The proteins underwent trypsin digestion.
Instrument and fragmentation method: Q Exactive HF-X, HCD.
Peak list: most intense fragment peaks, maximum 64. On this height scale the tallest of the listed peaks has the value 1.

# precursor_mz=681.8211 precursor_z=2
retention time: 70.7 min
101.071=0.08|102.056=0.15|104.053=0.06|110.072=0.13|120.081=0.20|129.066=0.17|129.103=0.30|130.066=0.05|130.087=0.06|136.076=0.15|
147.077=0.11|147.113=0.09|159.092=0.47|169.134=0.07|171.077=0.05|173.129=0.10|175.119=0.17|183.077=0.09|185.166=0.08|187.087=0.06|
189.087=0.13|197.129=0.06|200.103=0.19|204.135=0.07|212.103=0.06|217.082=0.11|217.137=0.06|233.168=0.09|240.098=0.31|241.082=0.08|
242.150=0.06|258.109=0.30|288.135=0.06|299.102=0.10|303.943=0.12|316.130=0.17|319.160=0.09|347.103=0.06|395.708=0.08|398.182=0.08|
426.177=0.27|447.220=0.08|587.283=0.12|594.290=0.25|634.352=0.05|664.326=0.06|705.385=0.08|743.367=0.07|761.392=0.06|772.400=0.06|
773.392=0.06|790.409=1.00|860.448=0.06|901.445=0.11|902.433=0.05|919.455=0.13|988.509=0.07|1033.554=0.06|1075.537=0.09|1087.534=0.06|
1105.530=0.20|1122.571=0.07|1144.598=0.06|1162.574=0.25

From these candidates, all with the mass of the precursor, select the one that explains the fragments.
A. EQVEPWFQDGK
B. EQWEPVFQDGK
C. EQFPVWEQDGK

Answer B: EQWEPVFQDGK.

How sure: very strong, 99%
Fragment annotation: 101.071 = imm. Q; 102.056 = a1; 120.081 = imm. F; 129.103 = y1-H2O; 130.087 = y1-NH3; 147.113 = y1; 159.092 = imm. W; 169.134 = internal PV-CO; 197.129 = internal PV; 204.135 = y2; 240.098 = b2-H2O; 241.082 = b2-NH3; 258.109 = b2; 288.135 = internal WE-CO; 316.130 = internal WE; 319.160 = y3; 395.708 = y7^2; 426.177 = b3-H2O; 447.220 = y4; 587.283 = internal PVFQD; 594.290 = y5; 772.400 = y7-H2O; 773.392 = y7-NH3; 790.409 = y7; 901.445 = y8-H2O; 902.433 = y8-NH3; 919.455 = y8; 1105.530 = y9